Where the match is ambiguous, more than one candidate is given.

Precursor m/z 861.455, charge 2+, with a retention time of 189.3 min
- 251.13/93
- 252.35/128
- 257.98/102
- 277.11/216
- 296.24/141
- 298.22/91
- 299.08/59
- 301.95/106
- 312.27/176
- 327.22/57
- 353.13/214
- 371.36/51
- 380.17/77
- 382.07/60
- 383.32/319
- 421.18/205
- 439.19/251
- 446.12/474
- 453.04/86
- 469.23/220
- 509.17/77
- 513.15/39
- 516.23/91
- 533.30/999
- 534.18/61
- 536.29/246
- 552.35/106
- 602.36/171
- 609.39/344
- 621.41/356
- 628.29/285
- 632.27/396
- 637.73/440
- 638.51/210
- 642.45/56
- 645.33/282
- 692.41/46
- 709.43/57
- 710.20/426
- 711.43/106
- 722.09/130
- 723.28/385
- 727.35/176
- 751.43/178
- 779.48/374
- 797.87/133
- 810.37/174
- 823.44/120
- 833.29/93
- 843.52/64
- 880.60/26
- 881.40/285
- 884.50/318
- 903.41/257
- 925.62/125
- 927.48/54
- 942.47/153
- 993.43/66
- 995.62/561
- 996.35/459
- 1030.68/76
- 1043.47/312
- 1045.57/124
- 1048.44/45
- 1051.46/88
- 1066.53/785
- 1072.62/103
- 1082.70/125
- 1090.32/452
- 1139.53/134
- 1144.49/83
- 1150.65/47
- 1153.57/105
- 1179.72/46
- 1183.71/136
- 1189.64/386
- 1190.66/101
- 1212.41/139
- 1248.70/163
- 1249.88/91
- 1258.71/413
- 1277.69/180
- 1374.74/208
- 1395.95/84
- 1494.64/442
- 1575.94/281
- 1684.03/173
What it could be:
  NIVESLAN(deam)TFVSGLEK (50%)
  something else (50%)
Precursor neutral mass: 1720.895 Da
Peak annotations: 533.30 -> y5, 1066.53 -> y10, 995.62 -> y9, 446.12 -> y4, 1090.32 -> b10, 1494.64 -> y14, 1258.71 -> b12-H2O, 632.27 -> y6, 1189.64 -> b11, 779.48 -> y7, 628.29 -> a6, 1575.94 -> b15, 439.19 -> b4-NH3, 727.35 -> b7, 1248.70 -> y12-H2O or a12, 1072.62 -> b10-H2O, 1190.66 -> b11 M+1, 516.23 -> y5-NH3, 534.18 -> y5 M+1, 709.43 -> b7-H2O, 327.22 -> b3, 371.36 -> y3-H2O, 1179.72 -> y11, 1048.44 -> y10-H2O, 880.60 -> y8

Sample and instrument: Taxonomy: Leishmania donovani. The protease used was trypsin. The peptides were measured on LTQ Orbitrap Velos. Expect fragment mass errors of up to 0.5 m/z.